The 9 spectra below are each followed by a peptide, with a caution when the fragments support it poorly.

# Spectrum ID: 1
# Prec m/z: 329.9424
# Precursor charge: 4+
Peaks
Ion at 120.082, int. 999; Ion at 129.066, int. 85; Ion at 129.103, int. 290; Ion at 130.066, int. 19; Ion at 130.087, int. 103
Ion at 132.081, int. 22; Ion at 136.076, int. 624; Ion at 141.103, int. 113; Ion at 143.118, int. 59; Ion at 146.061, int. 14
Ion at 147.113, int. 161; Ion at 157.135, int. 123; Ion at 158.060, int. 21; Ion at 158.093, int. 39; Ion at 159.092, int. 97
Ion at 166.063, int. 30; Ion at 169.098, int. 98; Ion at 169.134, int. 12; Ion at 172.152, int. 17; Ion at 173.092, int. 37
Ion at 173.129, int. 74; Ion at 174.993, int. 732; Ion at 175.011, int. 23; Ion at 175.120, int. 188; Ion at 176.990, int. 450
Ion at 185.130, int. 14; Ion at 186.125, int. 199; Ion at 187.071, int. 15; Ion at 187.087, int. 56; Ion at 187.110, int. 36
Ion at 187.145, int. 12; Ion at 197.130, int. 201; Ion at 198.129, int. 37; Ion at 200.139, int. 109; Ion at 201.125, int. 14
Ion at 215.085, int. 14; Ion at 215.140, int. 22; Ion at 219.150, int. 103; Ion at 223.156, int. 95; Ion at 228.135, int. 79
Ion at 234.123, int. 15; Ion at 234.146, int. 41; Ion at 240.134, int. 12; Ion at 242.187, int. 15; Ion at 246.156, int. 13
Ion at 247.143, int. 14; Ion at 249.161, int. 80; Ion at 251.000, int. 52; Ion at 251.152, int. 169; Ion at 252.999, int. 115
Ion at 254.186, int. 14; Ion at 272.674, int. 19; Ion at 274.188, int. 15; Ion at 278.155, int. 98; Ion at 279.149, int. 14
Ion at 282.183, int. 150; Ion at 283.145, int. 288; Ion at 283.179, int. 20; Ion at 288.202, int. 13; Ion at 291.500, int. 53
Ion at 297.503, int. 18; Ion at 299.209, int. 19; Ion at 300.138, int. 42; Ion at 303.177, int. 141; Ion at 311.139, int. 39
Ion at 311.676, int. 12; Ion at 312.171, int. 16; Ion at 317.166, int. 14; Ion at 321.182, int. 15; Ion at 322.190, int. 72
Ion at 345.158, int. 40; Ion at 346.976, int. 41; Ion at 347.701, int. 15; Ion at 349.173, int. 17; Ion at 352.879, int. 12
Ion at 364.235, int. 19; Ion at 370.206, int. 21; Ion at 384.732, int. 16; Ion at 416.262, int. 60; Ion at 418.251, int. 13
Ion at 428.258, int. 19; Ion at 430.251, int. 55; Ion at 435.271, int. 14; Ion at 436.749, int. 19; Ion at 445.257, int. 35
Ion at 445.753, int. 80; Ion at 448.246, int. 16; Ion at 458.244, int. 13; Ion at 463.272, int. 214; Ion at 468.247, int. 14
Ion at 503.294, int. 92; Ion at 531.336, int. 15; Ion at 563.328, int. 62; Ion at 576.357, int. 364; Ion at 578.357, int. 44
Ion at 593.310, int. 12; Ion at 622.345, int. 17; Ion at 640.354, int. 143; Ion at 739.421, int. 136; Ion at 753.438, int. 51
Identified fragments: 175.120: y1 +R; 246.156: y2 +A; 303.177: y3 +G; 416.262: y4 +L; 503.294: y5 +S; 640.354: y6 +H; 753.438: y7 +L; 445.753: y8^2 +H; 297.503: y8^3; 158.093: y1-NH3; 622.345: y6-H2O; 311.676: y6-H2O^2; 436.749: y8-H2O^2; 215.140: a2
Candidate sequences:
1. EIAIHLHSLGAR (confidence 0.90)
Chemical formula: C58H97N19O16

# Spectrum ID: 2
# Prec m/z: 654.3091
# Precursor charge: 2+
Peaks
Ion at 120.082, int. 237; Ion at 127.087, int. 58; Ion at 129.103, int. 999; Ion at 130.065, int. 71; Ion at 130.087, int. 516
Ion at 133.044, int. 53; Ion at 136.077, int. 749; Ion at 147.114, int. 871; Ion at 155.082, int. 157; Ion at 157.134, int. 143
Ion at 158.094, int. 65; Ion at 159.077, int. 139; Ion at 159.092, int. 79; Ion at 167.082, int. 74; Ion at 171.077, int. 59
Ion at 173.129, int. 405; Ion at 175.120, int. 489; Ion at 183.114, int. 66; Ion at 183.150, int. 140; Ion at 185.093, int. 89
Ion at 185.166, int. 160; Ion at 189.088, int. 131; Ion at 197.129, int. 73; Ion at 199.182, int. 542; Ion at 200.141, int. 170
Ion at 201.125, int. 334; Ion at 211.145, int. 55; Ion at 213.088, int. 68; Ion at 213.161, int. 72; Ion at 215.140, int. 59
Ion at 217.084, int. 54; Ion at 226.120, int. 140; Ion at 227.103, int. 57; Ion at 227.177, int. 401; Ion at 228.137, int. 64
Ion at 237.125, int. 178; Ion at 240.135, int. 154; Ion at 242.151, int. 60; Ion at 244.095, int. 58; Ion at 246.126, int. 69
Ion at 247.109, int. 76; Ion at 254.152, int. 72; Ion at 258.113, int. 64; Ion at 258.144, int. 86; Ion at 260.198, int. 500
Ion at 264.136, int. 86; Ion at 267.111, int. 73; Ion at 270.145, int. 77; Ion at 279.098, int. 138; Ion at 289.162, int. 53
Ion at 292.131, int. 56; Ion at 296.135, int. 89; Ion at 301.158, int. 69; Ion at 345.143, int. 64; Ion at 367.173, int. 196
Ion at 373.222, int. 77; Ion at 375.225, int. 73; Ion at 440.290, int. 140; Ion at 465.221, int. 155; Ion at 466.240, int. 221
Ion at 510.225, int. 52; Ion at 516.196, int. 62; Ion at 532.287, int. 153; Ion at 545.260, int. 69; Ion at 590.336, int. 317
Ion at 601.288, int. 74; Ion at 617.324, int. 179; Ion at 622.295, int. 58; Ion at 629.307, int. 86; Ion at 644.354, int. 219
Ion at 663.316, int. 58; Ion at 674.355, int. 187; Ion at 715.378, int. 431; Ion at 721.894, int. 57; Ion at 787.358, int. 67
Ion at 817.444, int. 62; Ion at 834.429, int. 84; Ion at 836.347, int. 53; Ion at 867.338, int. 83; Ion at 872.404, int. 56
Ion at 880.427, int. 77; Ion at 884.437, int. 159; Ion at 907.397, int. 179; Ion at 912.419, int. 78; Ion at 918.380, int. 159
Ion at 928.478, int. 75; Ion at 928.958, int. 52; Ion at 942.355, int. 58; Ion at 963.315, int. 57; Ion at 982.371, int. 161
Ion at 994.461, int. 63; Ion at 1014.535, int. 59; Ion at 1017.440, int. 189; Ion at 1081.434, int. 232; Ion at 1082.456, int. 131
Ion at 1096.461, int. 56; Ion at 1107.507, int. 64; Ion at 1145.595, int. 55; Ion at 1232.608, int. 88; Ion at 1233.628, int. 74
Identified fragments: 147.114: y1 +K; 867.338: y7; 982.371: y8 +D; 1081.434: y9 +V; 227.177: b2 +LL; 129.103: y1-H2O; 130.087: y1-NH3; 545.260: y5-CH4SO; 1017.440: y9-CH4SO; 199.182: a2
Candidate sequences:
1. LLVDEEGEEM[Oxidation]K (confidence 0.90)
Chemical formula: C54H90N12O23S

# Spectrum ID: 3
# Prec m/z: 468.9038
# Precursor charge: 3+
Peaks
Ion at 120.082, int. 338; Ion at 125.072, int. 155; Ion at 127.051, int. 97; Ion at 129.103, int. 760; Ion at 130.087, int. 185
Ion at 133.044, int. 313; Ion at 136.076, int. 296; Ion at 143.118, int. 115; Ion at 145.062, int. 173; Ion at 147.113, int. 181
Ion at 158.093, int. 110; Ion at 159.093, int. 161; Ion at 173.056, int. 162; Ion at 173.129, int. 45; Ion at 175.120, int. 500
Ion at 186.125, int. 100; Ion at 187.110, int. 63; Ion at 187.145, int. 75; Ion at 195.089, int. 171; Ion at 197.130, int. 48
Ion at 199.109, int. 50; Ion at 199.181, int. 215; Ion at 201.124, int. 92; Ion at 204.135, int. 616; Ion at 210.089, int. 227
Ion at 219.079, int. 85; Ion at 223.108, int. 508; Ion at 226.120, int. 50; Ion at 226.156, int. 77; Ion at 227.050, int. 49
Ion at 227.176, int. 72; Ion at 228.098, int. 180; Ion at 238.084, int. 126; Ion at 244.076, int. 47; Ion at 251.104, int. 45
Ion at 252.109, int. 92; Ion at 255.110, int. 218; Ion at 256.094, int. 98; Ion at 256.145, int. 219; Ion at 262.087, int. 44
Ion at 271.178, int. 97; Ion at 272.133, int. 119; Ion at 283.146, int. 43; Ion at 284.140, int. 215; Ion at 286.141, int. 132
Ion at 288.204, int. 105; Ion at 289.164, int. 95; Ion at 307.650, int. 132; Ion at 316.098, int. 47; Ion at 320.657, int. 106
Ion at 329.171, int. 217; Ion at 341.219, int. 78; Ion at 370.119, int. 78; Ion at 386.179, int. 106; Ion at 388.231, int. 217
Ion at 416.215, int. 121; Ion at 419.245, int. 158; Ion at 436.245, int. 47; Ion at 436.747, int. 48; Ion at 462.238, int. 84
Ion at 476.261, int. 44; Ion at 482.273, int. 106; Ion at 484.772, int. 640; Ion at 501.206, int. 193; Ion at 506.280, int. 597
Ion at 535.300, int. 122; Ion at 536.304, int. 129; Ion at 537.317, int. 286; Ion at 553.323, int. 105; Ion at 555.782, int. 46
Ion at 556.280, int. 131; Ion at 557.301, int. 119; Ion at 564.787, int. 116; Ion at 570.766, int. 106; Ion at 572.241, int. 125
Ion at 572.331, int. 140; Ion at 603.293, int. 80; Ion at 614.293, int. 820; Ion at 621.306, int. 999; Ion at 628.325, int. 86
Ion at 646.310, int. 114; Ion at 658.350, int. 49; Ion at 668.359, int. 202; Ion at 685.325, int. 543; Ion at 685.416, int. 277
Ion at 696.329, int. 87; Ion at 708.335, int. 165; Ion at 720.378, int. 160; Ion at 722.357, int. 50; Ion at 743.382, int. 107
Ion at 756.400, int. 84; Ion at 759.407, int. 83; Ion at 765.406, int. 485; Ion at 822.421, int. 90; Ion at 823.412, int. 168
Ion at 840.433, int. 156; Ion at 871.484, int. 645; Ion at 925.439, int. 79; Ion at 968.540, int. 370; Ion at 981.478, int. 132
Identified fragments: 175.120: y1 +R; 288.204: y2 +L; 419.245: y3 +M; 506.280: y4 +S; 621.306: y5 +D; 720.378: y6 +V; 646.310: y11^2; 614.293: b5; 307.650: b5^2; 685.325: b6 +A; 158.093: y1-NH3; 271.178: y2-NH3; 603.293: y5-H2O; 201.124: a2; 286.141: int. DAV; 386.179: int. DRN; 501.206: int. DRND
Candidate sequences:
1. IDRNDAVDSMLR (confidence 0.99)
Chemical formula: C56H97N19O21S

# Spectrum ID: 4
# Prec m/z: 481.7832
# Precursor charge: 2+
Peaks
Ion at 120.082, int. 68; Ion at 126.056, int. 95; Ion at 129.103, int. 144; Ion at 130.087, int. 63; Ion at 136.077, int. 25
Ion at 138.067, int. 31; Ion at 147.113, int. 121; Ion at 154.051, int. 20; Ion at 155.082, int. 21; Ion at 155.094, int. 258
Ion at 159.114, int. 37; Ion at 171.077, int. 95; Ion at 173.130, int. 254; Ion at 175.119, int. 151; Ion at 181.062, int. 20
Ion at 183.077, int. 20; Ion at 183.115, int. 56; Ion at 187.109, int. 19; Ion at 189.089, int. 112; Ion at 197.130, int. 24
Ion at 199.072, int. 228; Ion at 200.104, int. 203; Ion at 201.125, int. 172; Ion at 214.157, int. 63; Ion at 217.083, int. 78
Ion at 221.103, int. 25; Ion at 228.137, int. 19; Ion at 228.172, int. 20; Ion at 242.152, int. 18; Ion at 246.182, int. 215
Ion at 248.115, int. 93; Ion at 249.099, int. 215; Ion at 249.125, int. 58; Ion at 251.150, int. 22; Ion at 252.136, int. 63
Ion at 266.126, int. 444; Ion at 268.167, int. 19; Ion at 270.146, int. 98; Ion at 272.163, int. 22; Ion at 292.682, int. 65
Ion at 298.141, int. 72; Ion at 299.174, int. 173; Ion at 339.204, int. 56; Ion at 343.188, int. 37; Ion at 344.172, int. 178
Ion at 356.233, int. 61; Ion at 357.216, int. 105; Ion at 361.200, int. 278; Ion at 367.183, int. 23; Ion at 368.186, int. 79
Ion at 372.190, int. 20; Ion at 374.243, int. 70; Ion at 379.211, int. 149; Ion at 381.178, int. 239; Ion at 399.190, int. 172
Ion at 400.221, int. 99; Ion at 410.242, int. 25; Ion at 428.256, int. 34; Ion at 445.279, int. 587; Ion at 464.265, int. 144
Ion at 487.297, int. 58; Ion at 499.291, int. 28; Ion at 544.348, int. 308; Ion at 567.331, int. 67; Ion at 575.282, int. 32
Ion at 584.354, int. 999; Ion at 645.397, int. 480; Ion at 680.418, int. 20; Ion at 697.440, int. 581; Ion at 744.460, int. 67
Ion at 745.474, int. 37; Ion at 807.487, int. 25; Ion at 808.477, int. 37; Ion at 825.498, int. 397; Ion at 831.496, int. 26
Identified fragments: 175.119: y1 +R; 487.297: y5; 584.354: y6 +P; 292.682: y6^2; 697.440: y7 +I; 825.498: y8 +Q; 266.126: b2 +HQ; 379.211: b3 +I; 567.331: y6-NH3; 680.418: y7-NH3; 808.477: y8-NH3; 248.115: b2-H2O; 249.099: b2-NH3; 361.200: b3-H2O; 242.152: int. GLA; 268.167: int. IPG; 339.204: int. QIP; 410.242: int. PGLAA
Candidate sequences:
1. HQIPGLAAR (confidence 0.99)
Chemical formula: C42H71N15O11

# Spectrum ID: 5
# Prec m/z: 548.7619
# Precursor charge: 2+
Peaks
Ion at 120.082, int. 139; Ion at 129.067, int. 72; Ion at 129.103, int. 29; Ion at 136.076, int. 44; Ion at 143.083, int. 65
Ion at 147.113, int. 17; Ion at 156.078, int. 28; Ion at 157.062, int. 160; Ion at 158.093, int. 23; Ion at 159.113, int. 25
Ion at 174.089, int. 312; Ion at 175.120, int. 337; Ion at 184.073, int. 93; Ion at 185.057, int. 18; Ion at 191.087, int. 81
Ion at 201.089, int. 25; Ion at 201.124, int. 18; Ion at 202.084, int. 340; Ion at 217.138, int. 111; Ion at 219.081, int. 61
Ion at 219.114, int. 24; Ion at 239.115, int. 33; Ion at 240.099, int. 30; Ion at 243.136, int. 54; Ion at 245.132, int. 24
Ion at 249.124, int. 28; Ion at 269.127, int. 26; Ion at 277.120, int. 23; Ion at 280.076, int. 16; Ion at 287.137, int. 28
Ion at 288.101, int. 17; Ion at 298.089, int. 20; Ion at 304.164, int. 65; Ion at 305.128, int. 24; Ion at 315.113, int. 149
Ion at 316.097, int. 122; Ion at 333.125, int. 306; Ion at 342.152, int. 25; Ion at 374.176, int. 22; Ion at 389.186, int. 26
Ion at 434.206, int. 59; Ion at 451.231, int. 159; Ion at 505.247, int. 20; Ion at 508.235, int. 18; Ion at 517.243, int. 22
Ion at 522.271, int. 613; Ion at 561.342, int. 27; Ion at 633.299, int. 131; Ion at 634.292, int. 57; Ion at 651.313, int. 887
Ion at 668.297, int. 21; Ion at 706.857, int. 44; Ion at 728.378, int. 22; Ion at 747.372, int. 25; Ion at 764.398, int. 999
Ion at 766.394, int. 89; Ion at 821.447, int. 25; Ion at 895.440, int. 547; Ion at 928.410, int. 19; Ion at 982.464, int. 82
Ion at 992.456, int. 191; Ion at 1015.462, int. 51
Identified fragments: 175.120: y1 +R; 304.164: y2 +E; 451.231: y3 +F; 522.271: y4 +A; 651.313: y5 +E; 764.398: y6 +L; 895.440: y7 +M; 982.464: y8 +S; 202.084: b2 +NS; 333.125: b3 +M; 158.093: y1-NH3; 287.137: y2-NH3; 434.206: y3-NH3; 505.247: y4-NH3; 633.299: y5-H2O; 634.292: y5-NH3; 747.372: y6-NH3; 184.073: b2-H2O; 185.057: b2-NH3; 315.113: b3-H2O; 316.097: b3-NH3; 174.089: a2; 305.128: a3; 191.087: int. SM-CO; 201.089: int. EA; 217.138: int. ML-CO; 219.081: int. SM; 219.114: int. AF; 243.136: int. LE; 245.132: int. ML; 249.124: int. FE-CO; 277.120: int. FE; 374.176: int. MLE; 120.082: immonium F
Candidate sequences:
1. NSMLEAFER (confidence 0.99)
Chemical formula: C46H73N13O16S

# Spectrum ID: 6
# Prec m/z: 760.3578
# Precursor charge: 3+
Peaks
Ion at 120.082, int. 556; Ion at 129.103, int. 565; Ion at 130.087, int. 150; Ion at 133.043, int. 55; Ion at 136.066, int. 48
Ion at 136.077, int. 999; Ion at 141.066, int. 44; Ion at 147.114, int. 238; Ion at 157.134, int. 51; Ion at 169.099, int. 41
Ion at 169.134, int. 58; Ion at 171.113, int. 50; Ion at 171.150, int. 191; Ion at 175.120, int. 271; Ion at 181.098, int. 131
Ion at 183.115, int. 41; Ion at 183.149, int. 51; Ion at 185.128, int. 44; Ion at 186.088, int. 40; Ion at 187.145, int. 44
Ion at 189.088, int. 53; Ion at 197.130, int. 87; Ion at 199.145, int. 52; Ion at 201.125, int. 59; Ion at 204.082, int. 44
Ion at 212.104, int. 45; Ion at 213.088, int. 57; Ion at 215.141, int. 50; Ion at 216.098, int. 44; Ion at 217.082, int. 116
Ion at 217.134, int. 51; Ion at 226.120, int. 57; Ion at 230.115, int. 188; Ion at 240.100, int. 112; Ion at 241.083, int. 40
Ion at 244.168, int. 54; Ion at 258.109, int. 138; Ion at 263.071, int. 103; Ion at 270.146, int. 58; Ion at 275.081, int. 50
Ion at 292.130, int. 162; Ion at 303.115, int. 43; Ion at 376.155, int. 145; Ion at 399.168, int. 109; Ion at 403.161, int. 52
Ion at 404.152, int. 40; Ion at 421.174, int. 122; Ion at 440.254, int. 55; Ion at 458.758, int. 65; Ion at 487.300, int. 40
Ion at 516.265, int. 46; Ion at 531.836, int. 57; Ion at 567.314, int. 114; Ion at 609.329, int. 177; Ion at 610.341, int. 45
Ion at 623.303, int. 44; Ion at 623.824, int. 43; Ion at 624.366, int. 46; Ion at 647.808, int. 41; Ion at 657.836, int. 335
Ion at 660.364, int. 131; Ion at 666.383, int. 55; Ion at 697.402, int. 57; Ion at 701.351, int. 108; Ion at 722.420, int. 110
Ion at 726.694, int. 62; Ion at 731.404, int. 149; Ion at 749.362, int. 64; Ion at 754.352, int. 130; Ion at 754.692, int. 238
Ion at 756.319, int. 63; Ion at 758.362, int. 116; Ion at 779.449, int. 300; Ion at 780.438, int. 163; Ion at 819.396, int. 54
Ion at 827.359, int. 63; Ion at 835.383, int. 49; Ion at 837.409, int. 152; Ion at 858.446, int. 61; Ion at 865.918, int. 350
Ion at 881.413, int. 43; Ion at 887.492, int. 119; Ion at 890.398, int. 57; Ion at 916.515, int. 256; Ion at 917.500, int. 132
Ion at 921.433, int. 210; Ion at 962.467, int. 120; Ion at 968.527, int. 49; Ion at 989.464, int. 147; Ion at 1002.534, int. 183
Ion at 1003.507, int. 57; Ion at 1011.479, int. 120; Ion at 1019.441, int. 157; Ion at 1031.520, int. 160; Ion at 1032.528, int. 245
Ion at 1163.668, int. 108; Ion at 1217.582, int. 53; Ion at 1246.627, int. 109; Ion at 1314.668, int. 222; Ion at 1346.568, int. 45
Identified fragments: 175.120: y1 +R; 609.329: y5; 722.420: y6 +I; 779.449: y7 +G; 916.515: y8 +H; 458.758: y8^2; 1031.520: y9 +D; 516.265: y9^2; 1217.582: y10 +W; 1314.668: y11 +P; 657.836: y11^2; 701.351: y12^2 +S; 758.362: y14^2 +GG; 837.409: y16^2 +GT; 865.918: y17^2 +G; 1011.479: y19^2 +YQ; 258.109: b2 +QE; 421.174: b3 +Y; 749.362: y14-H2O^2; 921.433: y18-NH3^2; 240.100: b2-H2O; 241.083: b2-NH3; 403.161: b3-H2O; 404.152: b3-NH3; 827.359: b16-NH3^2; 230.115: a2; 754.352: precursor-H2O^3; 754.692: precursor-NH3^3; 171.113: int. GI; 186.088: int. QG; 216.098: int. GGT; 292.130: int. YQ; 399.168: int. PWD; 136.077: immonium Y
Candidate sequences:
1. QEYQGGTGGSPWDHGIYTGIR (confidence 0.99)
Chemical formula: C100H143N29O33

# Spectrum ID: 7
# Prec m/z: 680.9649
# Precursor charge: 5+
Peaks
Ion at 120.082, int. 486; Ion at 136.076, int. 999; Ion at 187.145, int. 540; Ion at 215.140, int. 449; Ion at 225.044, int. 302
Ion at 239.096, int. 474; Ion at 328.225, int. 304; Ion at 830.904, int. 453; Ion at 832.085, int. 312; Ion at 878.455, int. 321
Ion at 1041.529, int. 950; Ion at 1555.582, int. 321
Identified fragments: 878.455: y8; 1041.529: y9 +Y; 830.904: y14^2; 215.140: b2 +TL; 328.225: b3 +L; 187.145: a2; 120.082: immonium F; 136.076: immonium Y
Candidate sequences:
1. TLLVSAPGLGQYVSGAILFEETLYQSTTEGKK (confidence 0.60)

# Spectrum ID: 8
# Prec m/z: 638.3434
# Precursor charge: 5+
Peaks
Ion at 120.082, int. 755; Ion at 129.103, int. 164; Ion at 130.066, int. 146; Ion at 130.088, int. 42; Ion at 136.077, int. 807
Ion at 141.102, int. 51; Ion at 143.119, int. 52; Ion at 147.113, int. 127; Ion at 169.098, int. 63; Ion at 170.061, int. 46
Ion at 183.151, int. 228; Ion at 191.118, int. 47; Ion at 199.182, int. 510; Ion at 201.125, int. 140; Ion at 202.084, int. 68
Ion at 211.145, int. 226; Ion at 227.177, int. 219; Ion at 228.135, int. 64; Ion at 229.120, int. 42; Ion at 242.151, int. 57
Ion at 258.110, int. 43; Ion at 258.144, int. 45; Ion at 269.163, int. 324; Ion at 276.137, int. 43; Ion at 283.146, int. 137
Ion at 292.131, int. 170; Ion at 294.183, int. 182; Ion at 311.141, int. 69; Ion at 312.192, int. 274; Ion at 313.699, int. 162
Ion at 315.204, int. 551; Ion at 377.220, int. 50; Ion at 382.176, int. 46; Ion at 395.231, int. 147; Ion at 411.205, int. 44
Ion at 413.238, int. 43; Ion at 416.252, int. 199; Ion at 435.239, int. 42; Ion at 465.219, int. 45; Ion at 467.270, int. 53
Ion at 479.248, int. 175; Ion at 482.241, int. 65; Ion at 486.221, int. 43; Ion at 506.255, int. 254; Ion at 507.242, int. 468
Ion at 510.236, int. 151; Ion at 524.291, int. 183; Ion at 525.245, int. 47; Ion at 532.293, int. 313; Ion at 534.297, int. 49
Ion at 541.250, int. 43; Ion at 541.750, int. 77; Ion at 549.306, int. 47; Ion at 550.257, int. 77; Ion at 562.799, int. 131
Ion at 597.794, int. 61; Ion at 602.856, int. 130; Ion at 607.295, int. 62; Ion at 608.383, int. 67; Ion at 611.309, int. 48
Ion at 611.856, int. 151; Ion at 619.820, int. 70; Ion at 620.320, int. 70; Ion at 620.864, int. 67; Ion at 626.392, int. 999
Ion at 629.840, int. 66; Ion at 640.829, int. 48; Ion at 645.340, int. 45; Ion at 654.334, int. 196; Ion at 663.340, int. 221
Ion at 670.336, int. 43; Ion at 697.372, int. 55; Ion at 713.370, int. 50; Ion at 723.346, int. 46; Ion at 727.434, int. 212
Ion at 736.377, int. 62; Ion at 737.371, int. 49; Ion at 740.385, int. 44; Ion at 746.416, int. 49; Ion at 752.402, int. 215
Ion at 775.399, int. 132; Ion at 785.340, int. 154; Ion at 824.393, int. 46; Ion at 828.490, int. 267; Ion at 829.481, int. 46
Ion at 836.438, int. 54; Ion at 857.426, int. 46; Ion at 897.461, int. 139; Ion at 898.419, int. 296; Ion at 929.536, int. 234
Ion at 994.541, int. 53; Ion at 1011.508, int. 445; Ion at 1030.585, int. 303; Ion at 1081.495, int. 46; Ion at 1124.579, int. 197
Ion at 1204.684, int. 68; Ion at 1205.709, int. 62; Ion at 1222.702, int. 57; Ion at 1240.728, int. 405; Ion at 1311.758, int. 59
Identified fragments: 147.113: y1 +K; 315.204: y3 +PA; 416.252: y4 +T; 626.392: y6 +PL; 313.699: y6^2; 727.434: y7 +T; 828.490: y8 +T; 929.536: y9 +T; 1030.585: y10 +T; 1240.728: y12 +PL; 620.864: y12^2; 1311.758: y13 +A; 227.177: b2 +II; 897.461: b10; 1011.508: b11 +N; 506.255: b11^2; 1124.579: b12 +L; 562.799: b12^2; 619.820: b13^2 +N; 663.340: b14^2 +S; 129.103: y1-H2O; 130.088: y1-NH3; 201.125: y2-NH3; 608.383: y6-H2O; 1222.702: y12-H2O; 611.856: y12-H2O^2; 611.309: b13-NH3^2; 654.334: b14-H2O^2; 775.399: b17-NH3^2; 199.182: a2; 141.102: int. AP-CO; 169.098: int. AP; 183.151: int. PL-CO; 202.084: int. NS; 211.145: int. PL; 228.135: int. NL; 242.151: int. LGA; 258.144: int. SLG; 283.146: int. YF-CO; 292.131: int. GAY; 294.183: int. PLT-H2O; 311.141: int. YF; 312.192: int. PLT; 382.176: int. AYF; 120.082: immonium F; 136.077: immonium Y; 620.320: b13^2 13C
Candidate sequences:
1. IIGFHGSAGGNLNSLGAYFAPLTTTTPLTPAK (confidence 0.99)
Chemical formula: C146H227N37O43

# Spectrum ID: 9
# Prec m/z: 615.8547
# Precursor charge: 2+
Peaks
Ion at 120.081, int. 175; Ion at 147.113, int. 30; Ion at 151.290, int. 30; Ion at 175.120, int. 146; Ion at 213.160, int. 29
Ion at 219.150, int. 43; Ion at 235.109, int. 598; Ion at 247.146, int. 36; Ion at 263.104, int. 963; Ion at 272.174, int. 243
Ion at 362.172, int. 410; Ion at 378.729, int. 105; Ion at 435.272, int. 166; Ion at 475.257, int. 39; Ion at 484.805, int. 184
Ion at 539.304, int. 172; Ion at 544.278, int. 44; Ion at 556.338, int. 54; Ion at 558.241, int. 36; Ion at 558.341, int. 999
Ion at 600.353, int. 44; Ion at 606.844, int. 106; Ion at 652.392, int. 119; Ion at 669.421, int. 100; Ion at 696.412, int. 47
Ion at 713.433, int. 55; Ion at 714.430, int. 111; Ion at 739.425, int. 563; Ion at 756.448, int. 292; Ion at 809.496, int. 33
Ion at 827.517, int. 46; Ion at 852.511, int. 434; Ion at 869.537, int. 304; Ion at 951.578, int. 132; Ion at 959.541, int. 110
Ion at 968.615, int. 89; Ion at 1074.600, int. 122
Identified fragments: 175.120: y1 +R; 272.174: y2 +P; 556.338: y4 +QR; 669.421: y5 +I; 756.448: y6 +S; 378.729: y6^2; 869.537: y7 +L; 435.272: y7^2; 968.615: y8 +V; 484.805: y8^2; 558.341: y9^2 +F; 263.104: b2 +DF; 362.172: b3 +V; 475.257: b4 +L; 959.541: b8; 539.304: y4-NH3; 652.392: y5-NH3; 739.425: y6-NH3; 852.511: y7-NH3; 951.578: y8-NH3; 544.278: b5-H2O; 235.109: a2; 606.844: precursor-H2O^2; 213.160: int. VL; 219.150: int. FV-CO; 247.146: int. FV; 120.081: immonium F
Candidate sequences:
1. DFVLSIQRPR (confidence 0.99)
Chemical formula: C55H91N17O15

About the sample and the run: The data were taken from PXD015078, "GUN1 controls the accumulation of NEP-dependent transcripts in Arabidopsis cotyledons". Sampled organism(s): Arabidopsis thaliana. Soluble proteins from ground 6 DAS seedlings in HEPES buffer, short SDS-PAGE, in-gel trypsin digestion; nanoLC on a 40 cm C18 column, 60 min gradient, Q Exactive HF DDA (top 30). Enzyme used for proteolysis: trypsin.